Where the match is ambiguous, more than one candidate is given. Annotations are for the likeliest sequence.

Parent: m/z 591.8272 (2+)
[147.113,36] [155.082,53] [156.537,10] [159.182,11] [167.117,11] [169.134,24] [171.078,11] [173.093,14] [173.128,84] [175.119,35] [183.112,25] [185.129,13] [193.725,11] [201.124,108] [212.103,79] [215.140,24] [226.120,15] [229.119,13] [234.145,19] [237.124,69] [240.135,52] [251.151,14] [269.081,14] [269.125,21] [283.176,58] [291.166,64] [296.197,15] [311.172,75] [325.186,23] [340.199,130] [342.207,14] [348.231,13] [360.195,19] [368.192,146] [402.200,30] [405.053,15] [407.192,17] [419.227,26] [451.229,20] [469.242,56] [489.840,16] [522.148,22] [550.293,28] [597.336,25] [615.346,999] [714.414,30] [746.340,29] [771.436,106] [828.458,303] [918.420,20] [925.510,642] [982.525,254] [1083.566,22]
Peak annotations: 147.113 (y(1)); 234.145 (y(2)); 291.166 (y(3)); 419.227 (y(4)); 615.346 (y(6)); 714.414 (y(7)); 771.436 (y(8)); 828.458 (y(9)); 925.510 (y(10)); 982.525 (y(11)); 201.124 (b(2)); 469.242 (b(6)); 402.200 (y(4)-NH3); 597.336 (y(6)-H2O); 183.112 (b(2)-H2O); 240.135 (b(3)-H2O); 451.229 (b(6)-H2O); 550.293 (b(7)-H2O); 173.128 (a(2)); 155.082 (internal-GP); 212.103 (internal-GPG); 269.125 (internal-GPGG); 296.197 (internal-VPV); 311.172 (internal-PGGV); 325.186 (internal-PVQ)
Proposed peptides:
1. VTGPGGVPVQGSK | 99%
Error: -0.5 ppm; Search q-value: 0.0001; Protein: Y-box-binding protein 1 (YBX1, P67809); Protein positions: 125-137; Precursor neutral mass: 1181.640 Da

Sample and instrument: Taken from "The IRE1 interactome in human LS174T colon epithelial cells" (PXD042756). The analysed material came from Homo sapiens. Recorded for this sample: strain: LS174T; material: colon epithelial cell line. The protease used was trypsin. For these measurements the instrument was Q Exactive. Where isotope peaks gave a fragment's charge, it was converted to its singly charged m/z.